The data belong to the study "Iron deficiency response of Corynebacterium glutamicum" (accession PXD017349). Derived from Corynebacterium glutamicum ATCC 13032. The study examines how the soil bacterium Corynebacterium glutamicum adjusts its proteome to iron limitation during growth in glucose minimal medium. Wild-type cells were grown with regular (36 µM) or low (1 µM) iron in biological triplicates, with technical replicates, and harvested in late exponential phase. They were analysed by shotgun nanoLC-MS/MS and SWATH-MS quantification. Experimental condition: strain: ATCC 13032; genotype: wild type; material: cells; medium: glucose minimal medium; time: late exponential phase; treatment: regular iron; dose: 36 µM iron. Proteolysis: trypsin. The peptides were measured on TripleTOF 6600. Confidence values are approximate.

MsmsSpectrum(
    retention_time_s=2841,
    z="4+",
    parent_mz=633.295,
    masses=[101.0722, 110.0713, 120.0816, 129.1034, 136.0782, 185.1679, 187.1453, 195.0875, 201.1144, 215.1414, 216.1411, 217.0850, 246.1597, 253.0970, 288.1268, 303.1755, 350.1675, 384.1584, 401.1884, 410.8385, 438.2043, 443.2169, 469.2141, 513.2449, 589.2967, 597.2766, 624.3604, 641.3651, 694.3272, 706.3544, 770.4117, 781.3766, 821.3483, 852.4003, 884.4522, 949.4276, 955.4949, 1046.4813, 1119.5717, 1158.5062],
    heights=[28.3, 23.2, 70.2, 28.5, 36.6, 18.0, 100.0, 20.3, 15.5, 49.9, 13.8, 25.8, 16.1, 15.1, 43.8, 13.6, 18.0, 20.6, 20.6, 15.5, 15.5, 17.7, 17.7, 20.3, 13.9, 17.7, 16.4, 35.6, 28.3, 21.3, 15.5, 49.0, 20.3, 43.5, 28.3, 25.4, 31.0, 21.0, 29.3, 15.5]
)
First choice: GKDHPGGGDQIFFQGHASPGMYAR
ID confidence: strong, 90%
Formula: C111H160N34O33S; Calculated monoisotopic mass: 2529.1608 Da; Explained intensity: 38%; Cleavages seen: 9 of 23; Organism: Corynebacterium glutamicum; Precursor neutral mass: 2529.151 Da
Marked peaks:
246.1597: y2
597.2766: y5
694.3272: y6
781.3766: y7
852.4003: y8
1046.4813: y10
438.2043: b4
821.3483: b9
949.4276: b10
288.1268: b6-NH3(2+)
110.0713: H immonium
120.0816: F immonium
136.0782: Y immonium